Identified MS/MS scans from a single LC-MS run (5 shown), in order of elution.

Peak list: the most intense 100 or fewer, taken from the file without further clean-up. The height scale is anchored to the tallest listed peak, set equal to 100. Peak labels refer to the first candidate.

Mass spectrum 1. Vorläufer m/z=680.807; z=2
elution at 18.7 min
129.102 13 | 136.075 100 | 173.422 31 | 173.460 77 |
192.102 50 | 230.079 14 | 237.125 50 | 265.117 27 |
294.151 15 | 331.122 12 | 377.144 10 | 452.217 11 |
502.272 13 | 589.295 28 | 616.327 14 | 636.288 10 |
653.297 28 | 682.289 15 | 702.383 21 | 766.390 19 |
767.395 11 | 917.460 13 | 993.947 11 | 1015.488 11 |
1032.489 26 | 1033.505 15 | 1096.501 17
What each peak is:
y2	294.151
y4	452.217
y6	653.297
y7	766.390
y10	1096.501
b2	265.117
y1-H2O	129.102
y6-CH4SO	589.295
y7-CH4SO	702.383
a2	237.125
internal DN	230.079
immonium Y	136.075
y7+i	767.395
Best match: YTDNTLSNGTM(+15.99)K
Confidence: high

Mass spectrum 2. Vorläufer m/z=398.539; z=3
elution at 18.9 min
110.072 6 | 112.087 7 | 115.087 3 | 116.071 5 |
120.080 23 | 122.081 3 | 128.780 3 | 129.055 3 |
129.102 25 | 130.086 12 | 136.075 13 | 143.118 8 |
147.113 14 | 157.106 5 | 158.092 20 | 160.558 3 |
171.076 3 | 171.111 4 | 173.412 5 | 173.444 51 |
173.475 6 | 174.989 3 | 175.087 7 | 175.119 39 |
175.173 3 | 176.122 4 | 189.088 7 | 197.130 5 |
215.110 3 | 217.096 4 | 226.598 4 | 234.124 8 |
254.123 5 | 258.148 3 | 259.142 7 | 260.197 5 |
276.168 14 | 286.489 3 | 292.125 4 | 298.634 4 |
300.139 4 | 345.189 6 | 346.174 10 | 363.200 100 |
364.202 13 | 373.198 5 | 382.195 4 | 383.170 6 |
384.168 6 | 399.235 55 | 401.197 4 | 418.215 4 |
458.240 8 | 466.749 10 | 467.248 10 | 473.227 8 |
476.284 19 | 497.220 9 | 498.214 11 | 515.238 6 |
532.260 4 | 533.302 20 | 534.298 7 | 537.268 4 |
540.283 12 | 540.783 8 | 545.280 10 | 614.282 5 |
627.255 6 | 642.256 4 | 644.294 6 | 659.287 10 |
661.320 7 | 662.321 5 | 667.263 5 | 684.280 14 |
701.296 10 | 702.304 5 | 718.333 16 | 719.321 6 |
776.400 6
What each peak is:
y1	175.119
y2	276.168
y3	363.200
y4	476.284
y5	533.302
y7	776.400
y8^2	466.749
y9^2	540.283
b3	418.215
b4	532.260
b6	718.333
y1-NH3	158.092
y2-NH3	259.142
y3-H2O	345.189
y3-NH3	346.174
y5-H2O^2	258.148
y8-NH3^2	458.240
b3-NH3	401.197
b4-NH3	515.238
b6-NH3	701.296
a2	234.124
internal GI-CO	143.118
internal ST-H2O	171.076
internal GI	171.111
internal ST	189.088
immonium R-NH3	112.087
immonium F	120.080
y1+i	176.122
y3+i	364.202
y8^2+i	467.248
y9^2+i	540.783
b6-NH3+i	702.304
Best match: NFRNEGISTR
Confidence: very high

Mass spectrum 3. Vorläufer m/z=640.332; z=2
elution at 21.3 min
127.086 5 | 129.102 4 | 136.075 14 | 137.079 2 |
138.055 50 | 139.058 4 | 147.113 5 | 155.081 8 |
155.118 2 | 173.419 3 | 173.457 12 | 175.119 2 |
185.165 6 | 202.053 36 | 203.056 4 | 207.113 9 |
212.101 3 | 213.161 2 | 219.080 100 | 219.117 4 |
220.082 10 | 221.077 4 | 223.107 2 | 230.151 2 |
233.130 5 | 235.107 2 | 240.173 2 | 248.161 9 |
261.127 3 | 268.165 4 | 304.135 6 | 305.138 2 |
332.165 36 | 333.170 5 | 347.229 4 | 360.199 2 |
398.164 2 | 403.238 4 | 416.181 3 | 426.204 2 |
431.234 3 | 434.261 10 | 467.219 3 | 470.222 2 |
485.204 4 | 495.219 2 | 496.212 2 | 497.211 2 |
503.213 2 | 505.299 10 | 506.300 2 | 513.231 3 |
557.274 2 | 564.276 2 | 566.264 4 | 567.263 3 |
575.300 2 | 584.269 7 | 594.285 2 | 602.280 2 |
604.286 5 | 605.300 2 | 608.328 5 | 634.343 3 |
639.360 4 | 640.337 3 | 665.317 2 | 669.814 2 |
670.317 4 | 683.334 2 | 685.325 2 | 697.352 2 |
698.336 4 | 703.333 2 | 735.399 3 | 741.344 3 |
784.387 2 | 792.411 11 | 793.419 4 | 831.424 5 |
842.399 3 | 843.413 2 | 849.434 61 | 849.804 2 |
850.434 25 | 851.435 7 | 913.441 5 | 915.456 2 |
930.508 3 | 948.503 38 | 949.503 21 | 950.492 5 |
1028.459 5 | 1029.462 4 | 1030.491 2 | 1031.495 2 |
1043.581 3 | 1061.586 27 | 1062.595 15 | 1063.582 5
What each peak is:
y1	147.113
y2	248.161
y3	347.229
y4	434.261
y5	505.299
y6	634.343
y8	792.411
y9	849.434
y10	948.503
y11	1061.586
b2	219.080
b3	332.165
b4	431.234
y1-H2O	129.102
y2-H2O	230.151
y9-H2O	831.424
y11-H2O	1043.581
b2-CH4SO	155.081
b3-CH4SO	268.165
a4	403.238
parent^2	640.337
internal IV-CO	185.165
internal IV	213.161
internal M(+15.99)I-CO	233.130
internal M(+15.99)I	261.127
internal M(+15.99)IV	360.199
b2+i	220.082
b3+i	333.170
y5+i	506.300
y8+i	793.419
y9+i	850.434
y9+2i	851.435
y10+i	949.503
y11+i	1062.595
Best match: AM(+15.99)IVGGTEASVTK
Confidence: very high

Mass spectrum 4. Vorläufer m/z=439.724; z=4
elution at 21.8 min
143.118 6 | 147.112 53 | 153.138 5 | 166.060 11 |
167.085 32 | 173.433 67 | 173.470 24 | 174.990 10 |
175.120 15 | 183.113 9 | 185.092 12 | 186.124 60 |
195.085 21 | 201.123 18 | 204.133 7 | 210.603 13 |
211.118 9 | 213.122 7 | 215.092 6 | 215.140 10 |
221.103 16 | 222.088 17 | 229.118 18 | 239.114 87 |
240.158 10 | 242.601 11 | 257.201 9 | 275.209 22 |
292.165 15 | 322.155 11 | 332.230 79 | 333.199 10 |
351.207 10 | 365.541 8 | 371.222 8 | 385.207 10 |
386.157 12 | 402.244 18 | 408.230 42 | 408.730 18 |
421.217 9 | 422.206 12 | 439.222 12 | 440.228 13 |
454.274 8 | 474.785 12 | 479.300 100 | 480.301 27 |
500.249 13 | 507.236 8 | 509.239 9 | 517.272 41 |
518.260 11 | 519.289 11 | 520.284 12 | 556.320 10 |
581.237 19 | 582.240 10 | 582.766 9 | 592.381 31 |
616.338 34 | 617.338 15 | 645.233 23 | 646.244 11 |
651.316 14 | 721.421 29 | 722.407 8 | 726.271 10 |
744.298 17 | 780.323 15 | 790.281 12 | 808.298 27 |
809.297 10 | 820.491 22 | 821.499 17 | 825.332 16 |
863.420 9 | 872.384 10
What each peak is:
y1	147.112
y2	275.209
y3	332.230
y4	479.300
y5	592.381
y6	721.421
y7	820.491
y9^2	556.320
y9^3	371.222
b2	239.114
b3	386.157
b4^2	222.088
b6	645.233
b7	808.298
y7-NH3^2	402.244
b2-H2O	221.103
b7-CH4SO	744.298
b7-H2O	790.281
a2	211.118
internal GK	186.124
internal VE-CO	201.123
internal VE	229.118
internal YK	292.165
y4+i	480.301
b7+i	809.297
y7+i	821.499
Best match: THM(+15.99)GSDYKVEIFGKK
Confidence: very high

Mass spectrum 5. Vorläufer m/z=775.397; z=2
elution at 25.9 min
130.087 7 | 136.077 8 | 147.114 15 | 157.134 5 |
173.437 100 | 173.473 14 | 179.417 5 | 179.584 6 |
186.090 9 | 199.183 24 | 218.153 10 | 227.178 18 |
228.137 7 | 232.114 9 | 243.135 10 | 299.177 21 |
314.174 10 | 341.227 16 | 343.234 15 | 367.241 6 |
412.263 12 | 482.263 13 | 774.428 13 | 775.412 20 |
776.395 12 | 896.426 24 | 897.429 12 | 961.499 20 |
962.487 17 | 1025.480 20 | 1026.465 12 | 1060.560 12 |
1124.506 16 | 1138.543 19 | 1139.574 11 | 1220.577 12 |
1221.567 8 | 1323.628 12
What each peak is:
y1	147.114
y2	218.153
y4	482.263
y8	896.426
y9	1025.480
y10	1138.543
y12	1323.628
b2	227.178
b3	341.227
b4	412.263
y1-NH3	130.087
a2	199.183
internal LNA	299.177
internal ALE	314.174
immonium Y	136.077
y8+i	897.429
Best match: ILNALEGNNETYAK
Confidence: high

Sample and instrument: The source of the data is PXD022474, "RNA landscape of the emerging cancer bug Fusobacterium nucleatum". Taxon: Fusobacterium nucleatum subsp. nucleatum ATCC 23726. Proteins alkylated, acetone precipitated and trypsin digested; peptides desalted and analysed by nano LC-MS/MS on an Orbitrap Fusion with PicoView ion source. Proteins were proteolysed with trypsin. The instrument in this experiment was Orbitrap Fusion; ions were fragmented by HCD.